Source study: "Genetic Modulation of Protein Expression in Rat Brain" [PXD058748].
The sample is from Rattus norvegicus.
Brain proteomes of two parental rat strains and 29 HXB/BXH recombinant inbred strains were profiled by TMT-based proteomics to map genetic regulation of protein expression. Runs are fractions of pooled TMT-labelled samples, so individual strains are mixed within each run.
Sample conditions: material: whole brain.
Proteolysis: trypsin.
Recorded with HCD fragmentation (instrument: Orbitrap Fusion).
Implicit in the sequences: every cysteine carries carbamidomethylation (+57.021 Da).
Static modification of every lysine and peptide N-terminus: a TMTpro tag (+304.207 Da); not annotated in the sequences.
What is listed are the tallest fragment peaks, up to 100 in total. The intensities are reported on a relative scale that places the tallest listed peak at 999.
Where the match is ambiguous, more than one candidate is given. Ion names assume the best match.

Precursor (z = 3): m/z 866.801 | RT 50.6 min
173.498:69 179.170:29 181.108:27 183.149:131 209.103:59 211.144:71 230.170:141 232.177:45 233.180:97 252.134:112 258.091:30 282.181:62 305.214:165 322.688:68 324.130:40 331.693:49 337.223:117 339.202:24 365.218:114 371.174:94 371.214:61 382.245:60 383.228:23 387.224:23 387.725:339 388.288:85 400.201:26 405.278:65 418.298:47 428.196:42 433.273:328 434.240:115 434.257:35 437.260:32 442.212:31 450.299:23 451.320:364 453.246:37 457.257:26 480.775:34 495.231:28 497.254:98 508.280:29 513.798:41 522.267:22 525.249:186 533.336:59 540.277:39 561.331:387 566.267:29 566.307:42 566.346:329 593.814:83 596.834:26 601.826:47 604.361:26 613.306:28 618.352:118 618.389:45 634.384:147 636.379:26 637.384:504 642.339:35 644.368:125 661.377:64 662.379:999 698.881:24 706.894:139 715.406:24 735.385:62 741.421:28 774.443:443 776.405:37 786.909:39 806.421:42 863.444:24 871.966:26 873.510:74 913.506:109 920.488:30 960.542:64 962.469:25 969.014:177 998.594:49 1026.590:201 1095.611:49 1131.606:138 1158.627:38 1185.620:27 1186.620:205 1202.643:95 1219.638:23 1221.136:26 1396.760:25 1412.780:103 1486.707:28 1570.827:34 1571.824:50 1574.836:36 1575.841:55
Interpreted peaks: y1 +K at 451.320, y2 +D at 566.346, y3 +A at 637.384, y4 +H at 774.443, y4^2 at 387.725, y5 +V at 873.510, y5^2 at 437.260, y6 +S at 960.542, y6^2 at 480.775, y8 +GN at 1131.606, y8^2 at 566.307, y9 +A at 1202.643, y9^2 at 601.826, y11 +PL at 1412.780, y11^2 at 706.894, y12^2 +C at 786.909, y14^2 +GL at 871.966, y15^2 +P at 920.488, y16^2 +P at 969.014, b1 +Q at 433.273, b2 +Q at 561.331, b3 +T at 662.379, b6 +PPG at 913.506, b7 +L at 1026.590, b8 +C at 1186.620, b10 +PL at 1396.760, y9-NH3 at 1185.620, y14-NH3^2 at 863.444, b3-H2O at 644.368, b4-H2O at 741.421, a1 at 405.278, a2 at 533.336, a3 at 634.384, a7 at 998.594, a8 at 1158.627, int(HA-CO) at 181.108, int(PL-CO) at 183.149, int(HA) at 209.103, int(PL) at 211.144, int(PPG) at 252.134, int(CP) at 258.091, int(PLA) at 282.181, int(HAD) at 324.130, int(PLAG) at 339.202, int(PPGL) at 365.218, int(LCP) at 371.174, int(PGLC) at 428.196, int(CPLA) at 442.212, int(PLAGN) at 453.246, int(PPGLC) at 525.249, int(PLAGNS) at 540.277, whole tag at 305.214
Sequences that fit:
  QQTPPGLCPLAGNSVHADK - high, 99%
Elemental formula: C100[13C]14H186N28[15N]4O34S
Bonds covered: 16 of 18
Protein: Oligoribonuclease, mitochondrial (Rexo2, Q5U1X1)
Location: 130-148
Precursor neutral mass: 2597.381 Da